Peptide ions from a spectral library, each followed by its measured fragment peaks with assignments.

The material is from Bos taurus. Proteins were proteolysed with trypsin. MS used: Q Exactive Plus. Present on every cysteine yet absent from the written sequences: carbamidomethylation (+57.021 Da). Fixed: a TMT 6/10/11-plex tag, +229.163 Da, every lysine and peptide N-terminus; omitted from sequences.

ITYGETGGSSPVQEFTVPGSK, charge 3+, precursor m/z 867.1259
101.071 6 Q immonium
102.055 1 E immonium
110.071 4
120.081 9 F immonium
136.075 6 Y immonium
155.081 1 int. PG
157.061 1
169.133 14 int. PV-CO
173.129 2 int. TV-CO
176.159 2
185.091 2 int. SP
188.159 1
195.076 2
197.128 9 int. PV
201.123 1 int. TV
212.103 1
213.087 1
214.154 3
216.098 1 int. TGG
227.102 1
228.134 1 int. VQ
230.114 3 int. QE-CO
230.170 25 tag ion
231.113 6 int. FT-H2O
240.098 4 int. QE-H2O
241.080 3
248.180 4
249.123 3 int. FT
254.113 1
258.108 10 int. QE
284.161 1 int. SPV
309.194 8 y4^2+
315.259 3 a1
325.186 14 int. PVQ
342.145 3
343.254 7 b1
360.154 2
376.275 12 y1
405.176 1 int. QEF
412.218 1 int. SPVQ
438.734 2
444.301 6 b2
454.229 7 int. PVQE
459.252 1
460.262 2
463.309 6 y2
467.247 3
470.202 4
471.187 4
488.214 2
489.358 1
495.759 1
504.764 3
505.318 2
520.329 11 y3
539.273 2
561.355 1
573.785 2
582.796 2
592.353 1
599.373 2 y4-H2O
607.364 5 b3
616.379 3
617.381 100 y4
628.884 6
631.320 1
657.450 3
664.386 4 b4
684.333 3
698.000 2
716.449 8 y5
765.438 2 a5
793.428 12 b5
817.497 6 y6
818.407 3
850.461 1
851.763 1
892.524 1
894.475 6 b6
917.489 3
930.488 1
936.038 1
951.499 4 b7
964.565 4 y7
1008.517 7 b8
1067.549 3 a9
1077.537 3 b9-H2O
1084.578 3
1093.607 2 y8
1095.552 10 b9
1136.581 2
1146.564 2
1154.589 5 a10
1164.571 11 b10-H2O
1166.564 1
1182.581 20 b10
1184.608 3
1350.708 2 a12
1378.704 7 b12
1506.756 2 b13
Confidence in the match: 99%

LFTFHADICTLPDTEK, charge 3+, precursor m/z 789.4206
104.348 4
110.071 60 H immonium
120.081 32 F immonium
120.411 4
122.738 4
132.081 7
133.043 5 C(cam) immonium
136.075 38
147.654 4
159.091 26
169.133 6
173.128 5
175.119 7
176.159 4
177.685 5
181.626 4
185.092 5 int. PD-CO
201.123 9
209.101 5 int. HA
213.086 11 int. PD
227.101 6
230.169 47 tag ion
246.883 5
248.180 11
256.990 4
271.130 4
280.165 5
281.124 4
284.162 4
297.046 5
298.176 6
301.531 4
324.128 8 int. HAD
376.151 5
376.276 41 y1
400.718 5 y5-H2O^2+
409.720 6 y5^2+
437.751 5
438.252 19 b5^2+
473.328 29
473.769 12 b6^2+
490.322 8 b2
505.315 8 y2
530.781 7
531.283 100 b7^2+
545.031 5
573.830 11
587.824 13 b8^2+
588.340 6
591.366 14 b3
606.363 19 y3
622.335 8
667.834 6 b9^2+
709.857 7
717.438 6
721.395 8 y4
738.442 32 b4
761.416 5
817.439 8
818.447 53 y5
819.461 10
846.514 7
875.497 8 b5
931.006 5
1061.550 7 b7
1062.581 5
1547.660 6
1983.379 6
Confidence in the match: 99%

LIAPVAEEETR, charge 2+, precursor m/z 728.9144
100.112 5
101.071 10
101.116 16
102.055 11 E immonium
110.071 40
112.087 6 R-NH3 immonium
115.087 6
116.017 3
116.071 5
117.549 3
120.081 24
133.043 14
136.076 18
139.005 3
141.102 4
144.077 4
155.081 5
158.092 7 y1-NH3
159.092 3
163.584 3
163.716 3
165.102 3
169.096 3
169.133 10
173.149 5
175.119 25 y1
176.160 6
178.064 4
185.092 3
186.152 5
188.159 12
197.128 6
201.087 4
226.119 4
229.166 4
229.187 3
230.170 100 tag ion
235.120 3
240.099 3
241.080 4
248.180 27
259.089 3
259.141 5 y2-NH3
268.166 4 int. APV
276.135 4
276.165 24 y2
292.669 3
301.207 4
301.241 3
312.719 4
313.158 3
315.260 18 a1
343.253 38 b1
344.212 4
345.197 3
359.213 5
376.276 28
402.213 3
405.212 7 y3
428.343 6 a2
456.339 19 b2
460.224 6
473.329 4
486.331 3
491.305 4
492.308 6
503.267 5
504.332 5
508.260 4
527.375 20 b3
534.253 9 y4
539.271 3
549.792 3
605.718 3
629.383 7
637.335 4
639.892 3
645.342 3
664.365 7
665.354 7
675.883 3
717.378 4
719.945 4
723.502 8 b5
749.362 3
784.411 5
794.537 3 b6
923.563 4 b7
930.450 13 y8
1001.491 15 y9
1114.556 14 y10
1227.660 4
1285.688 3
1298.686 6
1299.701 14
1300.685 9
Confidence in the match: 99%